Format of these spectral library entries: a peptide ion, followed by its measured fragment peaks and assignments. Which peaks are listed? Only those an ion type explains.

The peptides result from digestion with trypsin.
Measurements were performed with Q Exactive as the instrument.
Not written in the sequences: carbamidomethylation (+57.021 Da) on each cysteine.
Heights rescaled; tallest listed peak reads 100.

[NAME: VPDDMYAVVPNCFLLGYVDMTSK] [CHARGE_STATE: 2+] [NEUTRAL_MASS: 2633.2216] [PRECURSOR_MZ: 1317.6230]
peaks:
120.081; 4 (F immonium)
136.076; 11 (Y immonium)
169.134; 5 (a2)
328.115; 100 (int(PDD))
334.178; 5 (int(YAV))
335.194; 5 (y3)
366.148; 5 (int(MYA))
372.134; 21 (int(PNC))
410.136; 6 (int(DMY))
421.187; 5 (int(CFL))
427.184; 24 (b4)
459.155; 26 (int(PDDM))
466.232; 8 (y4)
519.205; 22 (int(PNCF))
530.231; 7 (a5)
558.223; 9 (b5)
581.261; 12 (y5)
622.216; 29 (int(PDDMY))
632.287; 19 (int(PNCFL))
680.323; 9 (y6)
693.255; 80 (int(PDDMYA))
745.366; 8 (int(PNCFLL))
764.328; 22 (a7)
792.325; 61 (b7)
843.392; 6 (y7)
891.389; 21 (b8)
900.408; 28 (y8)
1013.498; 12 (y9)
1433.656; 7 (y12)
1644.763; 50 (y14)
How sure: 0.99

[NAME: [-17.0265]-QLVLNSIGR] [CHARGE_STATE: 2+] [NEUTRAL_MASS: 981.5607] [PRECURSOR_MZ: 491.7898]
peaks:
175.119; 17 (y1)
197.128; 9 (a2)
232.141; 14 (y2)
296.197; 6 (a3)
432.256; 49 (y4)
529.271; 22 (y5-17)
546.302; 100 (y5)
659.382; 45 (y6)
758.452; 11 (y7)
How sure: 0.99

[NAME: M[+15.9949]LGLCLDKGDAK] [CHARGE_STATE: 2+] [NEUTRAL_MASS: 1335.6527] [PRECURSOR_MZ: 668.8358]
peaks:
129.103; 56 (y1-18)
130.087; 19 (y1-17)
133.043; 26 (C(cam) immonium)
147.113; 34 (y1)
171.113; 4 (int(LG))
197.129; 22 (b2-64)
200.139; 6 (y2-18)
201.124; 2 (y2-17)
218.151; 48 (y2)
233.133; 100 (a2)
244.130; 9 (int(DK))
246.128; 14 (int(LC-28))
254.150; 16 (b3-64)
261.128; 76 (b2)
274.121; 11 (int(LC))
301.151; 8 (int(DKG))
315.166; 5 (y3-18)
318.150; 32 (b3)
331.145; 21 (int(GLC))
333.179; 4 (y3)
357.212; 2 (int(LDK))
372.189; 4 (y4-18)
389.151; 18 (int(CLD))
390.200; 21 (y4)
416.177; 4 (int(DKGD))
500.285; 3 (y5-18)
518.296; 39 (y5)
538.778; 3 (y10(2+))
595.320; 4 (y11(2+))
633.318; 17 (y6)
728.398; 4 (y7-18)
746.409; 19 (y7)
888.422; 3 (y8-18)
889.407; 4 (y8-17)
906.440; 45 (y8)
1019.517; 4 (y9)
1076.540; 31 (y10)
How sure: 0.99

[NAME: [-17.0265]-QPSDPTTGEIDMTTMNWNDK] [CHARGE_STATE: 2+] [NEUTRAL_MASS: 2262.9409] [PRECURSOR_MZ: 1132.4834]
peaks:
104.054; 4 (M immonium)
129.102; 12 (y1-18)
130.086; 10 (y1-17)
147.113; 12 (y1)
159.077; 3 (int(TG))
159.091; 7 (W immonium)
171.113; 47 (int(PT-28))
181.097; 36 (a2)
185.092; 15 (int(PS))
187.072; 6 (int(GE))
199.109; 23 (int(PT))
203.067; 24 (int(SD))
203.104; 3 (int(TT))
209.093; 44 (b2)
213.087; 7 (int(DP))
246.091; 6 (int(MN))
247.073; 3 (int(DM))
262.140; 13 (y2)
270.107; 3 (int(TGE-18))
273.134; 5 (int(NW-28))
278.113; 3 (b3-18)
282.146; 31 (int(PTT-18))
288.118; 3 (int(TGE))
296.125; 16 (b3)
300.156; 5 (int(PTT))
301.129; 14 (int(NW))
347.137; 19 (int(TMN))
359.157; 8 (y3-17)
376.184; 40 (y3)
383.157; 7 (a4)
393.141; 15 (b4-18)
411.152; 100 (b4)
486.220; 20 (int(PTTGE))
498.220; 3 (int(PSDPT))
508.203; 15 (b5)
545.236; 6 (y4-17)
562.264; 36 (y4)
591.242; 32 (b6-18)
609.253; 29 (b6)
659.283; 7 (y5-17)
676.306; 60 (y5)
692.288; 40 (b7-18)
749.306; 4 (b8-18)
807.340; 24 (y6)
908.397; 28 (y7)
1009.443; 17 (b10)
1140.478; 8 (y9)
How sure: 0.99

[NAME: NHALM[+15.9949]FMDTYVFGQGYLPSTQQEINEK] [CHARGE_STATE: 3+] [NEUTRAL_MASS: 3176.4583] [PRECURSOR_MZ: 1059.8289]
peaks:
101.072; 20 (Q immonium)
120.081; 64 (F immonium)
129.103; 11 (y1-18)
130.086; 10 (y1-17)
136.076; 88 (Y immonium)
147.113; 10 (y1)
186.088; 23 (int(GQ))
205.097; 6 (int(FG))
235.084; 6 (b2-17)
243.109; 7 (int(GQG))
252.109; 24 (b2)
276.154; 8 (y2)
323.146; 21 (b3)
333.156; 6 (int(FGQ))
390.198; 28 (y3)
414.196; 13 (int(PSTQ))
436.225; 12 (b4)
503.279; 12 (y4)
530.231; 10 (b9-18(2+))
539.224; 19 (b9(2+))
583.268; 12 (b5)
587.287; 14 (y10(2+))
632.315; 8 (y5)
671.297; 21 (int(PSTQQE))
730.331; 11 (b6)
797.375; 8 (b7-64)
1156.565; 10 (y10-17)
1173.570; 100 (y10)
1222.491; 12 (b10-18)
1240.515; 19 (b10)
1286.648; 11 (y11)
1339.570; 16 (b11)
How sure: 0.98